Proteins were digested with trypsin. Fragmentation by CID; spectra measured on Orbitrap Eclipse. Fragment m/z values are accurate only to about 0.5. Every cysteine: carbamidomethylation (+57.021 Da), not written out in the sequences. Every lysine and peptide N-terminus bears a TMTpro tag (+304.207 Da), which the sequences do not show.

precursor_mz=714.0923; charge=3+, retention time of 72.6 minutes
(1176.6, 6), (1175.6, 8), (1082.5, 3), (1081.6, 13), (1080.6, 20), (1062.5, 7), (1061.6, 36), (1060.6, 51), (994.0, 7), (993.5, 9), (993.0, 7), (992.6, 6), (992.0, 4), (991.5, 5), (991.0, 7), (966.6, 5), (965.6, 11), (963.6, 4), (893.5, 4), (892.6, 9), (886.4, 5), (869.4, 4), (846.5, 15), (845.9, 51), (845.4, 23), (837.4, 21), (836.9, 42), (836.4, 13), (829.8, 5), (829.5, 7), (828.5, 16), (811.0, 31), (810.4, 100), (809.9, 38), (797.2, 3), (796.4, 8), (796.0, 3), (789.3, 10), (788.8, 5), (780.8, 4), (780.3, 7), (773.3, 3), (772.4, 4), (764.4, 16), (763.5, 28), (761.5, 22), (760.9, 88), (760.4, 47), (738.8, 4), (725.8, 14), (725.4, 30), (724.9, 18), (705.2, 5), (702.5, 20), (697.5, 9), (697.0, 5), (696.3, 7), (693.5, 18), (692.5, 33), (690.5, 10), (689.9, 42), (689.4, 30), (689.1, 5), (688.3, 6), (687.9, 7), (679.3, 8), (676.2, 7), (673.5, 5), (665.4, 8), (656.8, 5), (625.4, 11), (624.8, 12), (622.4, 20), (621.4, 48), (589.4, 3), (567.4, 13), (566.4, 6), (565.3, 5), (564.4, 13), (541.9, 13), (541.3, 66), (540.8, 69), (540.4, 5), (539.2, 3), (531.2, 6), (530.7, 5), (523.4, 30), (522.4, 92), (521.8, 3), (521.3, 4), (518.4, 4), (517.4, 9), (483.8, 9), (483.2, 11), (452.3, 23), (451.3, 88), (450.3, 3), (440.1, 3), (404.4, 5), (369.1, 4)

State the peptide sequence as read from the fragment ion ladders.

With m/z 714.0923 and charge 3+, the precursor has a neutral mass of 2139.255 Da.

Reading the y ions from the C-terminus, with water plus a proton (19.018) as the start:
y1 451.3: +432.3 = K(+304.21)
y2 522.4: +71.1 = A
y3 621.4: +99.0 = V
y4 692.5: +71.1 = A
y5 763.5: +71.0 = A
y6 892.6: +129.1 = E
y7 963.6: +71.0 = A
y8 1060.6: +97.0 = P
y9 1175.6: +115.0 = D
Final y -> MH+: 964.7 = an unread stretch

Reading the b ions from the N-terminus, with a proton (1.007) as the start:
b1 404.4: +403.4 = V with the terminal +304.21
b2 517.4: +113.0 = L/I
b 828.5: +311.1 = an unread stretch
b 965.6: +137.1 = H
b 1080.6: +115.0 = D

What the steps support is VL{311.1}HDPAEAAVAK; they leave the rest open. Leu and Ile weigh the same, so both are written L.

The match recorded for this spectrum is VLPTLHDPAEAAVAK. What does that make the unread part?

Gap 311.1 -> PTL (311.185)
The peptide's calculated mass is 2139.255 Da.

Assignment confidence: 0.99
Assignments:
b1	404.4
y1	451.3
y1 isotope	452.3
b6²⁺	483.2
b2	517.4
b2 isotope	518.4
y2	522.4
y2 isotope	523.4
b7²⁺	540.8
b8²⁺	589.4
y3	621.4
y3 isotope	622.4
b9²⁺	624.8
b10²⁺	689.4
y4	692.5
y4 isotope	693.5
b4-H2O	697.5
b11²⁺	725.4
b12²⁺	760.9
y5	763.5
y5 isotope	764.4
b13²⁺	810.4
b5	828.5
b5 isotope	829.5
b14²⁺	845.9
y6	892.6
y6 isotope	893.5
y7	963.6
b6	965.6
b6 isotope	966.6
y8	1060.6
y8 isotope	1061.6
b7	1080.6
b7 isotope	1081.6
y9	1175.6
y9 isotope	1176.6